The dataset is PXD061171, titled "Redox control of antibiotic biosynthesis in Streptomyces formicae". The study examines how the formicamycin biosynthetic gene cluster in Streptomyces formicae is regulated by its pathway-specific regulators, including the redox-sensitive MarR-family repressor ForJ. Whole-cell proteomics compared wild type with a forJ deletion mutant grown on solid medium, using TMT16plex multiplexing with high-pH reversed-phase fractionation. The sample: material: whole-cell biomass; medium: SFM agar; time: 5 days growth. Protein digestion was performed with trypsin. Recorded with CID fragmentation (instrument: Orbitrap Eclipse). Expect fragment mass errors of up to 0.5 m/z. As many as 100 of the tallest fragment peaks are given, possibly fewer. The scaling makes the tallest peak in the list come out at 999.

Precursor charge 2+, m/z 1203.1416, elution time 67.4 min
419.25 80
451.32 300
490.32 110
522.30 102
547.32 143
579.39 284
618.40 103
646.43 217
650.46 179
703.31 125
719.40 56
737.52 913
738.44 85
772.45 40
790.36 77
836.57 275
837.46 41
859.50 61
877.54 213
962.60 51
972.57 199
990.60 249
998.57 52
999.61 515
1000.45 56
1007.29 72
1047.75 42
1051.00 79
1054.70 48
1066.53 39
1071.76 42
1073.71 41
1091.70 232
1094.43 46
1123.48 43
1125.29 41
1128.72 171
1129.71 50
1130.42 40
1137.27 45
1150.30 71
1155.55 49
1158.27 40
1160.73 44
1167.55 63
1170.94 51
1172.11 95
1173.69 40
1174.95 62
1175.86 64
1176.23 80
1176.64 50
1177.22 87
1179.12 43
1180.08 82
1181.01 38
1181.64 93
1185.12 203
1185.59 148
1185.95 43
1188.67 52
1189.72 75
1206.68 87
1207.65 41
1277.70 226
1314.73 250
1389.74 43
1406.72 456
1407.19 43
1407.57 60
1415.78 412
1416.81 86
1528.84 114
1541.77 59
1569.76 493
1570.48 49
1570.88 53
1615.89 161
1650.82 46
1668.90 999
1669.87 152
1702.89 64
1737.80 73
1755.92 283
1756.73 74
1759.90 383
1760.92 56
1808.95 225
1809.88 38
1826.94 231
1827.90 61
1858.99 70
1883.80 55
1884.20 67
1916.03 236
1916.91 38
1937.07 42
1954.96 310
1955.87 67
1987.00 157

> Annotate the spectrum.
y1+ (451.32); y2+ (522.30); y3+ (579.39); y4+ (650.46); y5+ (737.52); y6+ (836.57); y7+ (999.61); y8+ (1128.72); y10+ (1314.73); y11+ (1415.78); y12+ (1528.84); y13+ (1615.89); y14+ (1702.89); y15+ (1759.90); y16+ (1858.99); y17+ (1916.03); y18+ (1987.00); b1+ (419.25); b2+ (490.32); b3+ (547.32); b4+ (646.43); b5+ (703.31); b6+ (790.36); b7+ (877.54); b8+ (990.60); b9+ (1091.70); b10+ (1206.68); b11+ (1277.70); b12+ (1406.72); b13+ (1569.76); b14+ (1668.90); b15+ (1755.92); b16+ (1826.94); b18+ (1954.96); y5-H2O+ (719.40); y9-H2O+ (1181.64); b6-H2O+ (772.45); b7-H2O+ (859.50); b8-H2O+ (972.57); b9-H2O+ (1073.71); b10-H2O+ (1188.67); b10-NH3+ (1189.72); b12-NH3+ (1389.74); b14-H2O+ (1650.82); b16-H2O+ (1808.95); b18-H2O+ (1937.07); a4+ (618.40); a8+ (962.60); a13+ (1541.77); y5+ iso1 (738.44); y6+ iso1 (837.46); y7+ iso1 (1000.45); y8+ iso1 (1129.71); b10+ iso1 (1207.65); y11+ iso1 (1416.81); b14+ iso1 (1669.87); b15+ iso1 (1756.73); y15+ iso1 (1760.92); b16+ iso1 (1827.90); y17+ iso1 (1916.91); b18+ iso1 (1955.87)

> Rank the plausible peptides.
  [TMTpro]-NAGVGSSITDAEYVSAGAK[TMTpro] (prob. 0.99)